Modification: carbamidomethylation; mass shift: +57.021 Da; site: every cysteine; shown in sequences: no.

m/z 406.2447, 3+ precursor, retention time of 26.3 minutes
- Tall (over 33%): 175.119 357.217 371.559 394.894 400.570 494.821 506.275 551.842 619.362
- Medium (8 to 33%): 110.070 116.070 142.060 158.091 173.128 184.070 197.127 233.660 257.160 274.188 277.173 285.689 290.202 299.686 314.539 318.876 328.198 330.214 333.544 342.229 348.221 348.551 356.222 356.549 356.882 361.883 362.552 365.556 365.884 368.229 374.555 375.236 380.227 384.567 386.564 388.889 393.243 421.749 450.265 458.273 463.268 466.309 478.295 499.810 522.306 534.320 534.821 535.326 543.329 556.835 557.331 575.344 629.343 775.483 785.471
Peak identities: 175.119 = y1 | 274.188 = y2 | 375.236 = y3 | 506.275 = y4 | 619.362 = y5 | 775.483 = y6 | 466.309 = y7++ | 494.821 = y8++ | 330.214 = y8+++ | 551.842 = y9++ | 368.229 = y9+++ | 299.686 = b5++ | 421.749 = b7++ | 158.091 = y1-NH3 | 257.160 = y2-NH3 | 543.329 = y9-NH3++ | 463.268 = b8-H2O++ | 400.570 = parent-NH3+++ | 328.198 = int NGK[+28.0313]
Leading candidate: NNGK[+28.0313]K[+28.0313]LMTVR (confidence 0.90)
Modifications: dimethylation on K4 and dimethylation on K5
Elemental formula: C52H97N17O14S
Monoisotopic mass: 1215.7122 Da
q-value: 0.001
Species: Mus musculus
Measured neutral mass: 1215.712 Da
Order taken from the database: none

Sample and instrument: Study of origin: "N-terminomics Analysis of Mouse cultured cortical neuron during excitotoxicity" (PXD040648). Sample organism: Mus musculus. The study asks which neuronal proteins are proteolytically processed during glutamate-induced excitotoxicity, using N-terminomics (TAILS) on cultured mouse cortical neurons. Untreated neurons and neurons treated with 100 µM glutamate, with or without 20 µM calpeptin, for 30 or 240 min were differentially dimethyl-labelled and combined 1:1, in three biological replicates. These runs appear to be fractions of a calpeptin plus glutamate, 240 min, replicate 3 mix. Experimental condition: strain: C57BL/6; material: primary cortical neurons (embryonic, 7 days in vitro); medium: neurobasal medium with B27; extract: N-terminal peptide enrichment (TAILS); fraction: fraction 2. The protease used was trypsin. The instrument in this experiment was LTQ Orbitrap; ions were fragmented by HCD.